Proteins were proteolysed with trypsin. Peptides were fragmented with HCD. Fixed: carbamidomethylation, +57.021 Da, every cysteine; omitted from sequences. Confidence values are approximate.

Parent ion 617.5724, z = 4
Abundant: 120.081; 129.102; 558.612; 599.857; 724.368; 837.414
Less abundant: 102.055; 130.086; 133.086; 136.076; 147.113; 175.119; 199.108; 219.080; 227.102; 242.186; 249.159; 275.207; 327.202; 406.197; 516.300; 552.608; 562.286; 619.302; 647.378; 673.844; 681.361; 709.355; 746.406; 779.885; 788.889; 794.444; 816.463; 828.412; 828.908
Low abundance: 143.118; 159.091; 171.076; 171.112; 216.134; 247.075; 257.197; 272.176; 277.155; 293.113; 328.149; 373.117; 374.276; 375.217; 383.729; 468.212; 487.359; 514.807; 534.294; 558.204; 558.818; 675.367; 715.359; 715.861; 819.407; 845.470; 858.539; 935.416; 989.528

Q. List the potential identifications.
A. IKIYEFPETDDEEENKLVKK [99%]

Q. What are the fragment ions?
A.
129.102: y1-H2O
120.081: imm(F)
837.414: y14++
558.612: y14+++
724.368: y12++
136.076: imm(Y)
794.444: b6
147.113: y1
227.102: internal PE
275.207: y2
788.889: y13++
647.378: b5
199.108: internal PE-CO
102.055: imm(E)
828.908: y14-NH3++
779.885: y13-H2O++
406.197: internal IYE
130.086: y1-NH3
673.844: y11++
249.159: internal IY-CO
828.412: y14-H2O++
242.186: b2
277.155: internal IY
374.276: y3
293.113: internal YE
487.359: y4
558.818: y9++
558.204: internal PETDD
257.197: y2-H2O
328.149: internal PET
534.294: internal KIYE
715.861: y12-NH3++
715.359: y12-H2O++
858.539: y7
Further peaks fit a co-eluting peptide: DMGSVALDAGTAK, charge 2, m/z 618.30; its peaks: b2 247.075, y6 562.286, y7 675.367, y8 746.406, y9 845.470, y11 989.528